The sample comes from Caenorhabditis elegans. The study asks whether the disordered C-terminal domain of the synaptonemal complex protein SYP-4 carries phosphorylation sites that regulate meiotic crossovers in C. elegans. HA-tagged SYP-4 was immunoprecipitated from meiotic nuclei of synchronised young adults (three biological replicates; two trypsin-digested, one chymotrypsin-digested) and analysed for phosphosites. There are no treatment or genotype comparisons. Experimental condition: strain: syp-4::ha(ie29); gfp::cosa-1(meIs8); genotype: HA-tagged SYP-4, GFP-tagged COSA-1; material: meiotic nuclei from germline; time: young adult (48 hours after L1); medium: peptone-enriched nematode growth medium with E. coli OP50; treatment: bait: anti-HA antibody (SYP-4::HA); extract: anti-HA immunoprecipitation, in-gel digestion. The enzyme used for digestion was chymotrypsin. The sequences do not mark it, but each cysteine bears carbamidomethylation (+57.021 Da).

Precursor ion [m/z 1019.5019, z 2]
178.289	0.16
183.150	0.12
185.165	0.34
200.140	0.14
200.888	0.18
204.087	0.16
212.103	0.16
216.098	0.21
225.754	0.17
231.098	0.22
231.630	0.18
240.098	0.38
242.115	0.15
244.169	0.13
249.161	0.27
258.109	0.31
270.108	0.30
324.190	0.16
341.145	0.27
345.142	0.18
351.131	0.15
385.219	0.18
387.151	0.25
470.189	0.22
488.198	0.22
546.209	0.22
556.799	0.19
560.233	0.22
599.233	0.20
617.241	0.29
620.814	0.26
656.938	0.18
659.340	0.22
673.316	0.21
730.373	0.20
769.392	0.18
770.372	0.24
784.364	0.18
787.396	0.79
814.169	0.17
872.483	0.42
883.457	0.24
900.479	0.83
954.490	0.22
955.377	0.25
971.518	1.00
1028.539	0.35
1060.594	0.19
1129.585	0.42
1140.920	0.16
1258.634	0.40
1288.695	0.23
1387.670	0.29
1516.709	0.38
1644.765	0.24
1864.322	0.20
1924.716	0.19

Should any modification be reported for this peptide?
Nope.

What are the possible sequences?
KVNTSEQIAGTEEEQVIY
Reliability: 0.99

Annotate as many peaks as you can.
216.098: internal-NT
231.098: internal-TE
240.098: internal-EQ-H2O
258.109: internal-EQ
345.142: internal-SEQ
387.151: internal-EEQ
620.814: b12-H2O²⁺
659.340: b6
769.392: b7-H2O
770.372: b7-NH3
787.396: b7
872.483: a8
883.457: b8-NH3
900.479: b8
954.490: b9-NH3
971.518: b9
1028.539: b10
1129.585: b11
1258.634: b12
1387.670: b13
1516.709: b14
1644.765: b15

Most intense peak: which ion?
That's b9 at m/z 971.518, in other words the first 9 residues (KVNTSEQIA), charge 1+.

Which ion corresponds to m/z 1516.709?
m/z: 1516.709 | Ion: b14 | Description: the first 14 residues (KVNTSEQIAGTEEE), charge 1+